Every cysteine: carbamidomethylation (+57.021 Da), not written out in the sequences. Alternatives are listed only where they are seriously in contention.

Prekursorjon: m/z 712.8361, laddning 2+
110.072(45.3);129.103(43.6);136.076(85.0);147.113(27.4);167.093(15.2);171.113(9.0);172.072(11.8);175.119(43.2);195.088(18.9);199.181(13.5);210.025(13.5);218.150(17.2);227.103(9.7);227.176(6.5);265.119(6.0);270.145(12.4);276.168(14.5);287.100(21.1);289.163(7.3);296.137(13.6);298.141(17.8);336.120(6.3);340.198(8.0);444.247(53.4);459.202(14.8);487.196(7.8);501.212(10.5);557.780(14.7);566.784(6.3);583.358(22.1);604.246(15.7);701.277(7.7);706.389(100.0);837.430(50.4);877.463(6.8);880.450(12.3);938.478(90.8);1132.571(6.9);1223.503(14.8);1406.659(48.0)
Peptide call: YEGHTMPVYTAR
Probability: 90%
Modified residues: none | Molecular formula: C63H93N17O19S | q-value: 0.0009 | From protein: Dynein intermediate chain, putative (Tb11.02.2640, Q385R8) | Position in protein: 488-499 | Precursor neutral mass: 1423.658 Da | Stretches of unproven order: Y1-E2, G3-H4, P7-A11
Marked peaks: 175.119: y1; 706.389: y6; 837.430: y7; 938.478: y8; 1132.571: y10; 566.784: y10 2+; 487.196: b4; 557.780: y10-H2O 2+; 701.277: b6-H2O; 265.119: a2; 459.202: a4; 167.093: internal GH-CO; 195.088: internal GH; 296.137: internal GHT; 110.072: immonium H; 136.076: immonium Y

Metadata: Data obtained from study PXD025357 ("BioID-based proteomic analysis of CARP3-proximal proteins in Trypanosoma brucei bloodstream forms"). Organism of origin: Trypanosoma brucei. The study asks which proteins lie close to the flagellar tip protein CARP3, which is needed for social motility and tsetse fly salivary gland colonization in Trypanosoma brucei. Enzyme: trypsin. The peptides were measured on Q Exactive. Multiply charged fragments may be listed at their singly charged m/z, since the data were charge-deconvoluted.